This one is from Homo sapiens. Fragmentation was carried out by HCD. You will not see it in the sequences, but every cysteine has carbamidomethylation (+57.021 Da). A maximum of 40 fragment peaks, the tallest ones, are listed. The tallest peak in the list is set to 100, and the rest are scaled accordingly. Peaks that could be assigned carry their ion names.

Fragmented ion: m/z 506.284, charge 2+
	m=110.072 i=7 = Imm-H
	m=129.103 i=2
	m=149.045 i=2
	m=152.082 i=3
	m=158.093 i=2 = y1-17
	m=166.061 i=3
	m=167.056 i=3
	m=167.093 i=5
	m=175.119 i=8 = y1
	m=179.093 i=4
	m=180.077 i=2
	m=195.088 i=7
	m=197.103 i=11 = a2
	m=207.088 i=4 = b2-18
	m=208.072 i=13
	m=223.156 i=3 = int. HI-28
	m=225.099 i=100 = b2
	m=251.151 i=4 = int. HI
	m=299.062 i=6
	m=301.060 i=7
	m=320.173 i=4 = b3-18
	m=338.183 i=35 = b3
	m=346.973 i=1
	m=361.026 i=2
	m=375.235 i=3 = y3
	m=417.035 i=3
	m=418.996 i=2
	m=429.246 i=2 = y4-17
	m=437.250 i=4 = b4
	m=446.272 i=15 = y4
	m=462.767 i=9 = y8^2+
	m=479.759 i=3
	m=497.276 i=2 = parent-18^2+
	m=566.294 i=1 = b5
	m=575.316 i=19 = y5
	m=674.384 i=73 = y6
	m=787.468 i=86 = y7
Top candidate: SHIVEASIR
Confidence: 99%
Chemical formula: C43H74N14O14; Intensity explained: 85%; Backbone bonds with an ion: 7 of 8; Residues whose order the peaks leave open: S7-I8